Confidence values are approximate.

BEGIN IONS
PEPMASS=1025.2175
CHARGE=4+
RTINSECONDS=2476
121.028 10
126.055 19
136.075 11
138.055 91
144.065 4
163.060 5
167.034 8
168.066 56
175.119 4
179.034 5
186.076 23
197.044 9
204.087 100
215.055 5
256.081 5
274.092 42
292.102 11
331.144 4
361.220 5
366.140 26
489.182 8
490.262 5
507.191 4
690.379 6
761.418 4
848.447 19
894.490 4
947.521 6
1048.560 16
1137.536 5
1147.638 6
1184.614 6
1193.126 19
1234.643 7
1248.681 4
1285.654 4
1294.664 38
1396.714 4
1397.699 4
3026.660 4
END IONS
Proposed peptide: GC[Carbamidomethyl]LLLSHLN[Glycan:HexNAc3Hex5NeuAc1]ETVTVSASLESVR at M+2 90%
Elemental formula: C166H279N33O83S | Intensity explained: 80% | Backbone bonds with an ion: 12 of 21 | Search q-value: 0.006 | Protein match: Alpha-2-macroglobulin (A2M, Q7SIH1) | Residues: 47-68 | Neutral mass: 4096.841 Da (M+2 peak)
Peak annotations: 204.087: oxonium HexNAc, 138.055: oxonium HexNAc fragment, 168.066: oxonium HexNAc-2H2O, 274.092: oxonium NeuAc-H2O, 1294.664: Y1++, 366.140: oxonium HexHexNAc, 186.076: oxonium HexNAc-H2O, 848.447: y8+, 1193.126: Y0++, 1048.560: y10+, 292.102: oxonium NeuAc, 1147.638: y11+, 690.379: y6+, 947.521: y9+, 490.262: y4+, 361.220: y3+, 894.490: b8+, 331.144: b3+, 1248.681: y12+, 144.065: oxonium HexNAc fragment, 761.418: y7+, 175.119: y1+

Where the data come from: The proteins underwent trypsin digestion. Instrument: Q Exactive.